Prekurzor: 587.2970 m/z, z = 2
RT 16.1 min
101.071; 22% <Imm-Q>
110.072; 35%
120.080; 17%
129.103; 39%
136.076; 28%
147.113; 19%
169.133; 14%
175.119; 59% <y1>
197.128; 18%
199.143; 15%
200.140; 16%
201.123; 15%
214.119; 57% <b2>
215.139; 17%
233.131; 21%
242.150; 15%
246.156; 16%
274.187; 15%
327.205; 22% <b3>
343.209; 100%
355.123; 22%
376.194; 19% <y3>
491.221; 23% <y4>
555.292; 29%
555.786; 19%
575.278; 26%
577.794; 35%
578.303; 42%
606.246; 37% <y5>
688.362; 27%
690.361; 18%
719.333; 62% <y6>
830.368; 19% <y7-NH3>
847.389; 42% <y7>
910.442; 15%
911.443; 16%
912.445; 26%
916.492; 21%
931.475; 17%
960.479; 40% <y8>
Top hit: VNLQIDDSNR
Probability correct: 0.99
Other possibilities: nothing close
Modifications: none; Molecular formula: C47H80N16O19; Theoretical neutral mass: 1172.5786 Da; Error: +0.8 ppm; Intensity explained: 36%; Protein's organism: Vibrio cholerae

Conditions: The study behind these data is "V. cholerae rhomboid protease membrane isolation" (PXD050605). The sample under study is from Vibrio cholerae O1 biovar El Tor str. N16961. Recorded for this sample: strain: N16961; material: membrane fraction; fraction: gel band 10. Protease: trypsin. Which instrument? Orbitrap Fusion Lumos.